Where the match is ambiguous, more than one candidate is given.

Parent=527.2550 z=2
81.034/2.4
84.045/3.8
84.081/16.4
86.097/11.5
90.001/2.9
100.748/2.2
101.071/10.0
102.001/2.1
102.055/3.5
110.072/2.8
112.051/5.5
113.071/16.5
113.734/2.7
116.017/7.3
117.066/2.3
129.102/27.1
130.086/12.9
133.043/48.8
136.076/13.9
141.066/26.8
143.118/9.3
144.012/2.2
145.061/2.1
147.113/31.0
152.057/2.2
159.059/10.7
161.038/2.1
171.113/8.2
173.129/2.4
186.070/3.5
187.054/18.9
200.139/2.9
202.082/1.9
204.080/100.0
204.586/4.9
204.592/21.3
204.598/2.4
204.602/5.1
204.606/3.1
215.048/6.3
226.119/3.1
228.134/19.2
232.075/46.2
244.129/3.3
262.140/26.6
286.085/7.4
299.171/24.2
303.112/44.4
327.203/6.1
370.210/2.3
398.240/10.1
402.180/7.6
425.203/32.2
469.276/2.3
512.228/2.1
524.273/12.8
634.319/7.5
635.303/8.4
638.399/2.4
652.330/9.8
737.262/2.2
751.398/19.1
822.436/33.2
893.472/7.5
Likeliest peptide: C[Carbamidomethyl]AAVQVYDK [99%]
Calculated monoisotopic mass: 1052.4961 Da | Bonds covered: 8 of 8 | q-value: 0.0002 | Order not shown by the fragments: none
Fragment assignments: 147.113 [y1+], 262.140 [y2+], 425.203 [y3+], 524.273 [y4+], 652.330 [y5+], 751.398 [y6+], 822.436 [y7+], 893.472 [y8+], 232.075 [b2+], 303.112 [b3+], 402.180 [b4+], 129.102 [y1-H2O+], 130.086 [y1-NH3+], 244.129 [y2-H2O+], 634.319 [y5-H2O+], 635.303 [y5-NH3+], 512.228 [b5-H2O+], 133.043 [a1+], 204.080 [a2+], 143.118 [internal-AV-CO], 171.113 [internal-AV], 200.139 [internal-VQ-CO], 228.134 [internal-VQ], 299.171 [internal-AVQ], 327.203 [internal-VQV], 370.210 [internal-AAVQ], 398.240 [internal-AVQV], 84.045 [immonium Q-NH3], 84.081 [immonium K-NH3], 101.071 [immonium Q], 136.076 [immonium Y]

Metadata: Protease: trypsin. Instrument = Q Exactive.